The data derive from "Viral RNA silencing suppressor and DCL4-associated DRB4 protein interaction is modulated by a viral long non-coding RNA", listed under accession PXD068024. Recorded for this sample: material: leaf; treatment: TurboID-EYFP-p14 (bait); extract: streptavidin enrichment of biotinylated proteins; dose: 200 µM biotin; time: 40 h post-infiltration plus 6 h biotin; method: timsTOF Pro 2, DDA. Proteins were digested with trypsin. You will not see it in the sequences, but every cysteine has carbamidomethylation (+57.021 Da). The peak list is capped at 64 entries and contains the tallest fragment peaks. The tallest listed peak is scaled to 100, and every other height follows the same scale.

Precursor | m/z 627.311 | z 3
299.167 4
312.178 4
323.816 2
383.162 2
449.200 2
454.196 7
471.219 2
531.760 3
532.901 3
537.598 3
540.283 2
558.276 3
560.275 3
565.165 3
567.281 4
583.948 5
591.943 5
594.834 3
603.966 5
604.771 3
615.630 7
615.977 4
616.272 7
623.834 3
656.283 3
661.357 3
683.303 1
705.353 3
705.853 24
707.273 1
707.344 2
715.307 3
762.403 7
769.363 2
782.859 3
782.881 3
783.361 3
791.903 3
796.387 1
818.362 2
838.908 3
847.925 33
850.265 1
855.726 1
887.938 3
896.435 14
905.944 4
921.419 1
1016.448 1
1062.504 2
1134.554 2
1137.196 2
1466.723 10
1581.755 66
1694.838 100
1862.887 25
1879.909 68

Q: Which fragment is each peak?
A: 661.357 y6 | 762.403 y7 | 1062.504 y9 | 531.760 y9++ | 567.281 y10++ | 623.834 y11++ | 705.353 y12++ | 1466.723 y13 | 1581.755 y14 | 1694.838 y15 | 847.925 y15++ | 299.167 b3 | 471.219 b5 | 558.276 y10-H2O++ | 782.859 y14-NH3++ | 838.908 y15-H2O++ | 896.435 y16-NH3++ | 454.196 b5-NH3 | 616.272 b6-H2O | 1879.909 precursor | 449.200 internal LN(+0.98)GY | 783.361 y14-NH3++ M+1

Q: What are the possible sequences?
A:
- ANLN(+0.98)GYLAYHTGQSLEK: near certain, 98%

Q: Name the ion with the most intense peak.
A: The peak at m/z 1694.838 is assigned to y15, which represents the last 15 residues (LNGYLAYHTGQSLEK), charge 1+.